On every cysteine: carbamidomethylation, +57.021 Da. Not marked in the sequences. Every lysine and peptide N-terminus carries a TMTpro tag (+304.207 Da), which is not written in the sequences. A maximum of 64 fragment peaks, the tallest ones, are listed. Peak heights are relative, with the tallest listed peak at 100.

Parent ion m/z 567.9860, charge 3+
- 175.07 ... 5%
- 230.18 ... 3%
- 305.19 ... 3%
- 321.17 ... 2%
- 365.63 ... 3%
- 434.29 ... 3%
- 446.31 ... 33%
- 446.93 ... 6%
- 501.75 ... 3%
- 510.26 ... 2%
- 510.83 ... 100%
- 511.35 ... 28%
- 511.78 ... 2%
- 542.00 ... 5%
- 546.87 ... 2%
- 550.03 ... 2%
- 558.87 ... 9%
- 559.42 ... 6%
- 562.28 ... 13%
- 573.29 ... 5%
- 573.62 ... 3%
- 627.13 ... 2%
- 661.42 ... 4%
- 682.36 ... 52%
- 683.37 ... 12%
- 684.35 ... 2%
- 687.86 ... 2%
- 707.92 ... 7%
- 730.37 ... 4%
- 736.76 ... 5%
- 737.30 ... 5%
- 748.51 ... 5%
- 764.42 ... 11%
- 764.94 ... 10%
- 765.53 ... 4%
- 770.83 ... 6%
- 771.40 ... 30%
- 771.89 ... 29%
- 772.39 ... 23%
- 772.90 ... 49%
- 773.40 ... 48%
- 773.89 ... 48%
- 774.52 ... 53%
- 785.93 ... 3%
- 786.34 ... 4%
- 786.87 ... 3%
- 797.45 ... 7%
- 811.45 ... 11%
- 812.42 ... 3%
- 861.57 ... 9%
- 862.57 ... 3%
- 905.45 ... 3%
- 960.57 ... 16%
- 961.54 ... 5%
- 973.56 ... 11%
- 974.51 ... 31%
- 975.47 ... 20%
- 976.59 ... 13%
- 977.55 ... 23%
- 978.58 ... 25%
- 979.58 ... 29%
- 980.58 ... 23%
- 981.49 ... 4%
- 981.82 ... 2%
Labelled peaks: 175.07 = y1; 446.31 = y5^2; 510.83 = y6^2; 682.36 = b3; 811.45 = b4; 707.92 = b7^2; 764.42 = b8^2; 562.28 = prec-18^3; 683.37 = b3 M+1; 812.42 = b4 M+1
Top candidate: FDDEGNKIR, 90%
Molecular formula: C62[13C]14H122N16[15N]4O23; Error: +1.1 ppm; Share of listed intensity explained: 27%; Species: Streptomyces formicae; Order not shown by the fragments: F1-D3, G5-K7

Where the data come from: Derived from Streptomyces formicae. Conditions of this sample: material: whole-cell biomass; medium: SFM agar; time: 5 days growth. Protein cleavage by trypsin. The peptide ions were fragmented by CID; the mass spectrometer was Orbitrap Eclipse. Low-resolution MS/MS; allow 0.5 m/z on fragment masses.